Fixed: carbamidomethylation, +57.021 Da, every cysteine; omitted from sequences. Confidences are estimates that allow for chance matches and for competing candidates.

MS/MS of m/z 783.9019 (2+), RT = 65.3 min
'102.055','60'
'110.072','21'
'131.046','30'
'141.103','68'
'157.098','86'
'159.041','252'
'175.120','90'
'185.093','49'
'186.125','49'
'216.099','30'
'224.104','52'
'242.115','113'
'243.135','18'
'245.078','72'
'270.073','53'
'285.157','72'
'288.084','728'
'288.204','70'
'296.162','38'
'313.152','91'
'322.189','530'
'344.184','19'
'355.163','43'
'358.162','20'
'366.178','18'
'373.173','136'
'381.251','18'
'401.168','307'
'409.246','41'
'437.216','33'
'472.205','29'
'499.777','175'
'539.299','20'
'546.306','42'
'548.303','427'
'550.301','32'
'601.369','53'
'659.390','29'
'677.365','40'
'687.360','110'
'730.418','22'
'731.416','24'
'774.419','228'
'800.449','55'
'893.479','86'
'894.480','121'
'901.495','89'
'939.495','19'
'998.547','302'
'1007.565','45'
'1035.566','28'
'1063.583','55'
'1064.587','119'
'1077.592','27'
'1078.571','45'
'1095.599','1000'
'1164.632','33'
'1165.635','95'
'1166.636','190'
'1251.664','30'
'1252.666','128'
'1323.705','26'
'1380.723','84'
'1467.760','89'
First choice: [+43.0058]-DELAPPTLHLDFR - 0.99
Elemental formula: C70H107N19O22; Monoisotopic mass: 1565.7838 Da; Error: +3.5 ppm; Explained intensity: 70%; Bonds covered: 12 of 12; Protein match: Titin (TTN, Q8WZ42); Residues: 17740-17752; Order taken from the database: none
Peaks accounted for: E immonium (102.055) | H immonium (110.072) | a1+ (131.046) | b1+ (159.041) | y1+ (175.120) | internal-EL (243.135) | b2-H2O+ (270.073) | b2+ (288.084) | internal-PPT (296.162) | y2+ (322.189) | internal-HLD (366.178) | a3+ (373.173) | b3+ (401.168) | internal-PPTL (409.246) | y3+ (437.216) | b4+ (472.205) | y8++ (499.777) | y9-H2O++ (539.299) | internal-PPTLH (546.306) | y9++ (548.303) | y4+ (550.301) | internal-PPTLHL (659.390) | internal-PTLHLD (677.365) | y5+ (687.360) | y6+ (800.449) | y7+ (901.495) | y8+ (998.547) | y9-H2O+ (1077.592) | y9-NH3+ (1078.571) | y9+ (1095.599) | y10+ (1166.636)

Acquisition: The sample analysed here came from Homo sapiens. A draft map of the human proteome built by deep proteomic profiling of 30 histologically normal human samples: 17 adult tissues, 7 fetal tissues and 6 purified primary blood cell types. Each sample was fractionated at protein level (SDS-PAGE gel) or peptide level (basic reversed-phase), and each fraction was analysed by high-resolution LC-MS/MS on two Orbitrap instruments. Recorded for this sample: clinical group: histologically normal; time: adult; material: heart; extract: basic reversed-phase peptide fractionation; method: basic reversed-phase fractionation, LTQ Orbitrap Velos; fraction: 13. Enzyme used for proteolysis: trypsin. Fragmentation mode: HCD.